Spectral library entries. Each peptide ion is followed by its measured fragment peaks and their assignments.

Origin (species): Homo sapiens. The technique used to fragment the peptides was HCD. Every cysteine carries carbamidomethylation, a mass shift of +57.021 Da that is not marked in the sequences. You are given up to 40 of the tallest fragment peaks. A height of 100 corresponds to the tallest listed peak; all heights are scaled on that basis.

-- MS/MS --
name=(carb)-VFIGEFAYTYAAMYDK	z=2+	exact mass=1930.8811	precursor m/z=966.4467
# mz intensity Annotation
136.075 4 Imm-Y
143.081 19 b(1)
147.112 8 y(1)
171.112 3 internal IG
187.070 3 internal GE
219.147 2
233.164 15 internal FI-CO
244.128 2 y(2)-H2O
247.143 4
261.158 7 internal FI
262.137 14 y(2)
277.117 2 internal EF
290.148 100 b(2)
300.154 10 internal IGE
318.179 10 internal FIG
334.138 5 internal GEF
375.237 9 a(3)
403.232 38 b(3)
405.176 3 internal GEFA
407.191 2 y(3)-H2O
419.227 4
425.201 22 y(3)
447.221 13 internal FIGE
460.253 25 b(4)
552.243 2
556.241 19 y(4)
566.295 2
589.295 18 b(5)
594.289 2
627.277 15 y(5)
665.326 2
698.314 11 y(6)
736.362 7 b(6)
807.400 4 b(7)
861.377 11 y(7)
962.423 12 y(8)
1125.487 16 y(9)
1196.524 11 y(10)
1343.590 7 y(11)
1529.654 6 y(13)
ID confidence: very high, 99%

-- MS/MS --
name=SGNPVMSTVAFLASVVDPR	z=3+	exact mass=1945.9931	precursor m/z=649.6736
# mz intensity Annotation
120.081 16 Imm-F
145.061 1 b(2)
169.134 3 internal PV-CO
175.119 10 y(1)
197.129 3 internal PV
219.112 1 internal AF
233.166 2
255.146 4 y(2)-NH3
259.104 3 b(3)
272.172 100 y(2)
328.170 1 internal PVM
438.201 4 b(5)-NH3
472.728 1
486.266 6 y(4)
569.242 1 b(6)-NH3
577.263 1
585.336 5 y(5)
586.266 2 b(6)
597.305 1
672.369 14 y(6)
743.406 14 y(7)
833.408 1
855.404 1 b(9)-H2O
856.503 1
909.424 1
926.444 3 b(10)-H2O
944.455 3 b(10)
1003.560 1 y(9)
1091.520 2 b(11)
1092.508 3
ID confidence: very high, 99%